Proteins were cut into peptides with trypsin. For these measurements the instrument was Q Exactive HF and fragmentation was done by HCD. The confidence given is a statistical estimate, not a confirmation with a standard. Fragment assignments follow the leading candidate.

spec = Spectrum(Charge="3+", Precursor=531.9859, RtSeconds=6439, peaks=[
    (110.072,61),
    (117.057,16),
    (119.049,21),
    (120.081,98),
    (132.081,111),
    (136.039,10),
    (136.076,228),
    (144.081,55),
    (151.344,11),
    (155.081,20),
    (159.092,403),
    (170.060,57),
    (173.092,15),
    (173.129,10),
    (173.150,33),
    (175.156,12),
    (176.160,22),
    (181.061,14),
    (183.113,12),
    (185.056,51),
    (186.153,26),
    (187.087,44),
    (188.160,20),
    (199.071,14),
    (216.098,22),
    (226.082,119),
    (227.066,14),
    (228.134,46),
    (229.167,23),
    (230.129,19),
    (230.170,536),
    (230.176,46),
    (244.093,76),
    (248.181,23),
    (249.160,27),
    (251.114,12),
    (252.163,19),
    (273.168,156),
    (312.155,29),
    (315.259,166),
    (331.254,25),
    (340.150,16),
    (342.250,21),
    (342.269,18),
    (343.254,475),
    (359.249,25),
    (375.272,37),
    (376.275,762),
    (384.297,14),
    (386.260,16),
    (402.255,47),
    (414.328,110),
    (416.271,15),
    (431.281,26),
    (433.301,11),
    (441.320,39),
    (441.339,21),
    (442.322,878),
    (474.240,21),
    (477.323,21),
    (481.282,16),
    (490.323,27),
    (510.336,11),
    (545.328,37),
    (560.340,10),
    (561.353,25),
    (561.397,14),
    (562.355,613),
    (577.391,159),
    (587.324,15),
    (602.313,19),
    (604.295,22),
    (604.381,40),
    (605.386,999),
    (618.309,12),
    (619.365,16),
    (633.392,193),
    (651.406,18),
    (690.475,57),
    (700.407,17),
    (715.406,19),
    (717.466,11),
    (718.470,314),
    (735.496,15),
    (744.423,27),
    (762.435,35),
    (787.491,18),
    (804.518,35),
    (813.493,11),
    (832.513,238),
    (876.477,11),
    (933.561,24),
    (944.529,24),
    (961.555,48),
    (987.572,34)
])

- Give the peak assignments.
  Y immonium at 136.076, W immonium at 159.092, int NE-CO at 216.098, int NE-H2O at 226.082, int LN at 228.134, cleaved tag at 230.170, int NE at 244.093, y2-NH3++ at 273.168, a1 at 315.259, b1 at 343.254, y1-NH3 at 359.249, y1 at 376.275, a2 at 414.328, b2 at 442.322, y2-NH3 at 545.328, y2 at 562.355, a3 at 577.391, b3 at 605.386, y3 at 633.392, a4 at 690.475, b4 at 718.470, y4-H2O at 744.423, y4 at 762.435, a5 at 804.518, b5 at 832.513, y5 at 876.477, a6 at 933.561, b6-NH3 at 944.529, b6 at 961.555

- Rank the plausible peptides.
  [TMT6plex]-LVYLNEAWK[TMT6plex]
Conf.: high

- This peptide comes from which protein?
  Vitamin K epoxide reductase complex subunit 1-like protein 1 (VKORC1L1, Q8N0U8), residues 160 to 168.